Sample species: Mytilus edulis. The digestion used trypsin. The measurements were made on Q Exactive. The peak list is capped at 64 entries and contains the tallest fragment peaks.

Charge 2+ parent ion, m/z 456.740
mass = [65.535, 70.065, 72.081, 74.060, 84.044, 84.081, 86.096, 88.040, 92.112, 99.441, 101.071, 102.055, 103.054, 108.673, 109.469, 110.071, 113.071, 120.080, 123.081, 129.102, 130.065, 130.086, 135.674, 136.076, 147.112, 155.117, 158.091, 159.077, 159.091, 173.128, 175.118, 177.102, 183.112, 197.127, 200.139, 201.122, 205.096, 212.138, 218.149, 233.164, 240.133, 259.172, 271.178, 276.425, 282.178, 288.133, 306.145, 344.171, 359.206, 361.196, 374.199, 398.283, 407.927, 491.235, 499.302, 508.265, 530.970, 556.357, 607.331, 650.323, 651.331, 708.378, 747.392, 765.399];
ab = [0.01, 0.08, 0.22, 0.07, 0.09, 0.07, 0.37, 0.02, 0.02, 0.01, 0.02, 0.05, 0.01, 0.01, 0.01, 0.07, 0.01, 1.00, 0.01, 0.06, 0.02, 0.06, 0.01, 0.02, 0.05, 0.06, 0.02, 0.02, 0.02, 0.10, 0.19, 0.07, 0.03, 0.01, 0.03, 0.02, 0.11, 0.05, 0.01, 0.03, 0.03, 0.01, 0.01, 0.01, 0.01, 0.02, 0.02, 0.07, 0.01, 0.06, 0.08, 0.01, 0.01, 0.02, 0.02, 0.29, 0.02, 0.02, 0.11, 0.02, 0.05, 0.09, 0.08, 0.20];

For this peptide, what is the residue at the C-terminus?
It is arginine (R).

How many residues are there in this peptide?
The peptide is 7 residues long.

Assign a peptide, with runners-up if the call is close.
FGTVFWR
Match confidence: high, 99%

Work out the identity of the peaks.
175.118 (y1), 361.196 (y2), 508.265 (y3), 607.331 (y4), 708.378 (y5), 765.399 (y6), 205.096 (b2), 306.145 (b3), 158.091 (y1-17), 344.171 (y2-17), 491.235 (y3-17), 747.392 (y6-18), 374.199 (y6-18(2+)), 288.133 (b3-18), 177.102 (a2), 159.077 (internal GT), 173.128 (internal TV-28), 183.112 (internal TV-18), 201.122 (internal TV), 72.081 (imm. V), 74.060 (imm. T), 120.080 (imm. F), 159.091 (imm. W)

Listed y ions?
y1, y2, y3, y4, y5 and y6.